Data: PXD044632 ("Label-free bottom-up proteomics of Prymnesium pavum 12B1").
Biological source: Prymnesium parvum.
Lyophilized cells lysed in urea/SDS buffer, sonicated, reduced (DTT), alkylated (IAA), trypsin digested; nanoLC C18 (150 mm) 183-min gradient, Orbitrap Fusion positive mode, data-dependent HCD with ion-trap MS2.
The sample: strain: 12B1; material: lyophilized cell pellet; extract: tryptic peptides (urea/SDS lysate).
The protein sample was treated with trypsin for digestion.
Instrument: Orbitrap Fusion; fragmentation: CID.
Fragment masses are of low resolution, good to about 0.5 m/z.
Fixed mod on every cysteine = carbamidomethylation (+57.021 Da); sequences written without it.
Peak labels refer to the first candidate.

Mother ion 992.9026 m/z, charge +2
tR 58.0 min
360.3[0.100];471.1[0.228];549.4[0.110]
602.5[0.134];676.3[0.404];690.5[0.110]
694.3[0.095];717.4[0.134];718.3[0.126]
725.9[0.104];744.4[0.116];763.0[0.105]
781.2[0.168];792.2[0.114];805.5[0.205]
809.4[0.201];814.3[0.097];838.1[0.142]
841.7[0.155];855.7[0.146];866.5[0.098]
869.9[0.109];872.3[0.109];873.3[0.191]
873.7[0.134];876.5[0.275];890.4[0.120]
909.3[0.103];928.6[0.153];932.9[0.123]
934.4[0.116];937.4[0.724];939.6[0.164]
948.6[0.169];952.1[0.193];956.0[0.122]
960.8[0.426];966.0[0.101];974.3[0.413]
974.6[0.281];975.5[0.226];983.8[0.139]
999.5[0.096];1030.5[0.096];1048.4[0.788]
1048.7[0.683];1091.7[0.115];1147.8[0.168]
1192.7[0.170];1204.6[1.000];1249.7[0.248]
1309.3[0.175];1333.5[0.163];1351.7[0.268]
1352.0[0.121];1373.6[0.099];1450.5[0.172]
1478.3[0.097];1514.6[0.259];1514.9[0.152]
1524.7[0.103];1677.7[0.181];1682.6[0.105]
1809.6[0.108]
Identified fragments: 360.3 y(4)+; 676.3 y(8)+; 805.5 y(9)+; 876.5 y(10)+; 1048.4 y(12)+; 1147.8 y(13)+; 1204.6 y(14)+; 1351.7 y(15)+; 1514.6 y(16)+; 1677.7 y(17)+; 471.1 b(3)+; 781.2 b(5)+; 838.1 b(6)+; 937.4 b(7)+; 1309.3 b(11)+; 1682.6 b(16)+; 1030.5 y(12)-H2O+; 1333.5 y(15)-H2O+; 909.3 a(7)+; 983.8 parent-H2O++
Candidate peptides:
1. M[Oxidation]CYYM[Oxidation]GVGDAESGTAGGVK, probability 99%
Modified residues: oxidation on M1 and oxidation on M5 | Chemical formula: C81H125N21O31S3 | Calculated mass: 1983.8013 Da | Precursor error: -5.3 ppm | Observed mass: 1983.791 Da | Residues the ladder does not order: M1-C2, G8-D9, S12-A15, G17-K19